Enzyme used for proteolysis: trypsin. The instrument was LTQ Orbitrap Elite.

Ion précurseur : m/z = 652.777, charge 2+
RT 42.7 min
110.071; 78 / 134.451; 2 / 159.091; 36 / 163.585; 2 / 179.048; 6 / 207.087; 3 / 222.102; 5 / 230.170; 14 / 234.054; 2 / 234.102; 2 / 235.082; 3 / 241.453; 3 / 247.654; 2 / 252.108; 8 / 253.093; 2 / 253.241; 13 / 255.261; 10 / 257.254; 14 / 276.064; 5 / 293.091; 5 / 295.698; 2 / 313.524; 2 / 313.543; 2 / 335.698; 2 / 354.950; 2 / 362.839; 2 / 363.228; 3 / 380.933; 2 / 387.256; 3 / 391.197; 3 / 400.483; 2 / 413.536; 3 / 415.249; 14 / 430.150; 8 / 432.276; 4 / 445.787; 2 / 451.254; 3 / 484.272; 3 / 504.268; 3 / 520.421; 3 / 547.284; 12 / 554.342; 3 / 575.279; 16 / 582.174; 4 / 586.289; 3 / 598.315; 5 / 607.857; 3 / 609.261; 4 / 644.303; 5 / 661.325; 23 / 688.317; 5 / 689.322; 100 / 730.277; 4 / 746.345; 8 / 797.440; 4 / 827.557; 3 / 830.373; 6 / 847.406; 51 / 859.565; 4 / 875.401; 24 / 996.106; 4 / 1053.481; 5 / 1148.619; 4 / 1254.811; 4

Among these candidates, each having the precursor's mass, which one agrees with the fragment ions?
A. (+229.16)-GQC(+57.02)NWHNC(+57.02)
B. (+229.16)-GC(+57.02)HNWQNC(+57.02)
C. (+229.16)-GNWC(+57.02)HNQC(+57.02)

A. b and y ions matched in the spectrum: 8 for A, 2 for B and 1 for C.

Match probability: 0.95
What each peak is:
110.071,Imm-H
159.091,Imm-W
179.048,y1
230.170,cleaved tag
252.108,HN internal
276.064,y2-NH3
293.091,y2
387.256,a2
415.249,b2
430.150,y3
547.284,a3
575.279,b3
661.325,a4
689.322,b4
730.277,y5
847.406,a5
875.401,b5